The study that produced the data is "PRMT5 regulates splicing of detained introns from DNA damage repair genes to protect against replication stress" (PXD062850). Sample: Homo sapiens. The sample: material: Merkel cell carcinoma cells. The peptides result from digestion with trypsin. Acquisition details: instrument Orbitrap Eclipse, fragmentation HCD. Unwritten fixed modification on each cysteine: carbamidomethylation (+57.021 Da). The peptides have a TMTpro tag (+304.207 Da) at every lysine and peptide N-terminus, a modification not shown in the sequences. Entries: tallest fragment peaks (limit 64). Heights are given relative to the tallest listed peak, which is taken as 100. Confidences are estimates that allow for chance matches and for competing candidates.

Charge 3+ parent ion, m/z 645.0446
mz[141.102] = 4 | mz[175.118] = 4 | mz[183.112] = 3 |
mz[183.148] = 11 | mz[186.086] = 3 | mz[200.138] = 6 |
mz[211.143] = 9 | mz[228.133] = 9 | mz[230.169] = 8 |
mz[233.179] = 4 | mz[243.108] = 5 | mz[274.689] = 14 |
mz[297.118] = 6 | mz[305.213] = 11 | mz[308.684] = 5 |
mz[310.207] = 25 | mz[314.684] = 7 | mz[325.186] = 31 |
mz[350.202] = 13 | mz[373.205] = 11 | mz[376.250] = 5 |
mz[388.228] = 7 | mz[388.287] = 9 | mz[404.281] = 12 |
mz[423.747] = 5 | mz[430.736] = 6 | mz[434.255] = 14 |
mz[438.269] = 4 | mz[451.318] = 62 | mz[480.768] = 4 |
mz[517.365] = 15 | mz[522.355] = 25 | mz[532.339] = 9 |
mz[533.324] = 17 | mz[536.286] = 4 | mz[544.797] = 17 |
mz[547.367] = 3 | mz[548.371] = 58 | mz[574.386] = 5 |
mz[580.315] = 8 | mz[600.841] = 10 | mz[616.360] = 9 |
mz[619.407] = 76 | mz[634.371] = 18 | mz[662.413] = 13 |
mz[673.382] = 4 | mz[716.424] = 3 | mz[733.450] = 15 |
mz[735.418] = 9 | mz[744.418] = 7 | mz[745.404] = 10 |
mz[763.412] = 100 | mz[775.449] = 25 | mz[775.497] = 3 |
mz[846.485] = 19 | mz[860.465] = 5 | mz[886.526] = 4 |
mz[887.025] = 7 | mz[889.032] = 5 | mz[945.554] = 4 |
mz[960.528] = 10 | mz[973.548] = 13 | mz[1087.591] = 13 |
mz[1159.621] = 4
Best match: EVTEPLNLNPAK
P(correct): 0.99
Modified residues: only the fixed ones
Mass error: -3.0 ppm
Intensity explained: 58%
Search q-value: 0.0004
Protein match: N-acylneuraminate cytidylyltransferase (CMAS, Q8NFW8)
Stretches of unproven order: none
Fragment ions:
y1: 451.318
y2: 522.355
y3: 619.407
y3^2: 310.207
y4: 733.450
b1: 434.255
b2: 533.324
b3: 634.371
b4: 763.412
b5: 860.465
b6: 973.548
b7: 1087.591
y4-NH3: 716.424
b3-H2O: 616.360
b4-H2O: 745.404
a4: 735.418
a6: 945.554
int(PL-CO): 183.148
int(LN-CO): 200.138
int(PL): 211.143
int(LN): 228.133
int(PLN): 325.186
int(PLNL): 438.269
cleaved tag: 305.213